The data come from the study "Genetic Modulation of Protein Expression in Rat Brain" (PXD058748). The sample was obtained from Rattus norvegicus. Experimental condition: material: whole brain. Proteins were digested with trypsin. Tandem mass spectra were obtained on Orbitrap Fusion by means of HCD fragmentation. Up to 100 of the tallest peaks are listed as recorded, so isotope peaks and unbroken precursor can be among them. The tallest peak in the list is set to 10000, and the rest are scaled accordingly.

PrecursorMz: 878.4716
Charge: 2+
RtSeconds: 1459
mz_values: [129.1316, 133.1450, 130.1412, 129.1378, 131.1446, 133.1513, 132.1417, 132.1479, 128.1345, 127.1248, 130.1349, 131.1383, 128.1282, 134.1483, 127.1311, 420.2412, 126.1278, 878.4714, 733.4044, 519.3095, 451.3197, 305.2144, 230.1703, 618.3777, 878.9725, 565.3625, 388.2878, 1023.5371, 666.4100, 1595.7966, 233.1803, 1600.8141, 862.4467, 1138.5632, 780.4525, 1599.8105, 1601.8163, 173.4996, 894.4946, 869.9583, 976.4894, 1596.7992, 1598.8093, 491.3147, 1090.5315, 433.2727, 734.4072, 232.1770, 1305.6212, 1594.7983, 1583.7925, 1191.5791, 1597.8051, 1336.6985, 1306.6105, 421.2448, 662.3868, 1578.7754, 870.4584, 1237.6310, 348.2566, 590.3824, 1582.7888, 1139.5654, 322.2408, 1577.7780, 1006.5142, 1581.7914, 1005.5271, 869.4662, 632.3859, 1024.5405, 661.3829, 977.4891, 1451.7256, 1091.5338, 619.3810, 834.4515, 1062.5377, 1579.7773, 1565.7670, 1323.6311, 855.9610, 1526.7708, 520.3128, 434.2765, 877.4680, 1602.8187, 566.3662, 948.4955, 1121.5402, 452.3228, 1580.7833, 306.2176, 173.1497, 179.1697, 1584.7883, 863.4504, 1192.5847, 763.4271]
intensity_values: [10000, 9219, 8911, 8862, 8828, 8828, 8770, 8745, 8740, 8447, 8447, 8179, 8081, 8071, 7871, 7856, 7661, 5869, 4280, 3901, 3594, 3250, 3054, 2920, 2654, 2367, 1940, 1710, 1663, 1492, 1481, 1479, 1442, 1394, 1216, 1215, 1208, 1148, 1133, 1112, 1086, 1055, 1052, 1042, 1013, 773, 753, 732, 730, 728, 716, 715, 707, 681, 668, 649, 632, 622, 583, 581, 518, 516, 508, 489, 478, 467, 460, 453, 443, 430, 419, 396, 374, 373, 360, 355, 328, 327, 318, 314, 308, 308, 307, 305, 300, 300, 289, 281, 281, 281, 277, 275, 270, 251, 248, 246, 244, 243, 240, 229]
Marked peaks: [(451.3197, "y1 +K[+304.2071]"), (565.3625, "y2 +N"), (666.4100, "y3 +T"), (780.4525, "y4 +N"), (894.4946, "y5 +N"), (1023.5371, "y6 +E"), (1138.5632, "y7 +D"), (1237.6310, "y8 +V"), (1336.6985, "y9 +V"), (420.2412, "b1 +[+304.2071]-D"), (519.3095, "b2 +V"), (618.3777, "b3 +V"), (733.4044, "b4 +D"), (862.4467, "b5 +E"), (976.4894, "b6 +N"), (1090.5315, "b7 +N"), (1191.5791, "b8 +T"), (1305.6212, "b9 +N"), (763.4271, "y4-NH3"), (1005.5271, "y6-H2O"), (1006.5142, "y6-NH3"), (1121.5402, "y7-NH3"), (491.3147, "a2"), (590.3824, "a3"), (834.4515, "a5"), (948.4955, "a6"), (1062.5377, "a7"), (869.4662, "prec-H2O++"), (869.9583, "prec-NH3++"), (878.4714, "prec++"), (305.2144, "intact tag"), (126.1278, "reporter ion"), (127.1248, "reporter ion"), (127.1311, "reporter ion"), (128.1282, "reporter ion"), (128.1345, "reporter ion"), (129.1316, "reporter ion"), (129.1378, "reporter ion"), (130.1349, "reporter ion"), (130.1412, "reporter ion"), (131.1383, "reporter ion"), (131.1446, "reporter ion"), (132.1417, "reporter ion"), (132.1479, "reporter ion"), (133.1450, "reporter ion"), (133.1513, "reporter ion"), (134.1483, "reporter ion"), (306.2176, "intact tag 13C"), (421.2448, "b1 13C"), (452.3228, "y1 13C"), (520.3128, "b2 13C"), (566.3662, "y2 13C"), (619.3810, "b3 13C"), (734.4072, "b4 13C"), (863.4504, "b5 13C"), (870.4584, "prec-NH3++ 13C"), (878.9725, "prec++ 13C"), (977.4891, "b6 13C"), (1024.5405, "y6 13C"), (1091.5338, "b7 13C"), (1139.5654, "y7 13C"), (1192.5847, "b8 13C")]
Top hit: [+304.2071]-DVVDENNTNK[+304.2071] [99%]
PTMs: a TMTpro tag on the N-terminus and a TMTpro tag on K10
Calculated mass: 1754.9296 Da
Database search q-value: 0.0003
Protein match: Neurofibromin (Nf1, P97526)
Protein positions: 287-296
Organism: Rattus norvegicus
Residues the ladder does not order: none